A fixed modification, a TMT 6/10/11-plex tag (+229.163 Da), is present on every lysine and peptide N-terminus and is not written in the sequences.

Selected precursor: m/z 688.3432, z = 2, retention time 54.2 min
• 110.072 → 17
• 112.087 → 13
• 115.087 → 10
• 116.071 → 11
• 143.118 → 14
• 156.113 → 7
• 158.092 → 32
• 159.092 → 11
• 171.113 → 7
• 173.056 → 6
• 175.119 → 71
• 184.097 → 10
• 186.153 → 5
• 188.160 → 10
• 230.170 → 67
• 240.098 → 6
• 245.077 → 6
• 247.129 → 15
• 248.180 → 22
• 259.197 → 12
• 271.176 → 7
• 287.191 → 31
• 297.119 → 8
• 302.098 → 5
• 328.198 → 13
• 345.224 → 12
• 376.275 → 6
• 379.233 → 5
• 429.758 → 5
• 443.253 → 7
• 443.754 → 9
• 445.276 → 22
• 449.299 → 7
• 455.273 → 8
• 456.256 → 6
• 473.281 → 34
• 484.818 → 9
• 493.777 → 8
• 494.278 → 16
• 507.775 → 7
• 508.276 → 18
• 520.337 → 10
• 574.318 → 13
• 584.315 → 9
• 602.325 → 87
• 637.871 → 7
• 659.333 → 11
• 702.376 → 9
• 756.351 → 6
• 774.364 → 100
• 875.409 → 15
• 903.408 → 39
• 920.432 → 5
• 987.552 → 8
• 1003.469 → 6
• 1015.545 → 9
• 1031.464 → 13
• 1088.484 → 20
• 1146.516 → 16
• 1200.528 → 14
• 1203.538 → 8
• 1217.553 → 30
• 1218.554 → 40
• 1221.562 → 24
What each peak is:
y1 175.12
y3 345.22
y4 473.28
b1 287.19
b4 659.33
b5 774.36
b6 903.41
b7 1031.46
b8 1088.48
y1-NH3 158.09
y2-NH3 271.18
y3-NH3 328.20
y4-H2O 455.27
y4-NH3 456.26
y5-H2O 584.32
b5-H2O 756.35
a1 259.20
a2 445.28
a3 574.32
a6 875.41
a7 1003.47
internal GL-CO 143.12
internal GL 171.11
internal GD 173.06
internal DE 245.08
internal EGD 302.10
imm(R-NH3) 112.09
imm(W) 159.09
cleaved tag 230.17
Peptide matches:
- GWEGDEQGLR, strong, 95%
Chemical formula: C56[13C]4H91N16[15N]O20
Calculated mass: 1374.6731 Da
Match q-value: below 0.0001
Measured neutral mass: 1374.672 Da
Stretches of unproven order: W2-G4

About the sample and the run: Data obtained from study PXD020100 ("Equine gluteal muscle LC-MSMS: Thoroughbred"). Material from Equus caballus was analysed. Enzyme: trypsin. Mass spectrometer: Q Exactive HF.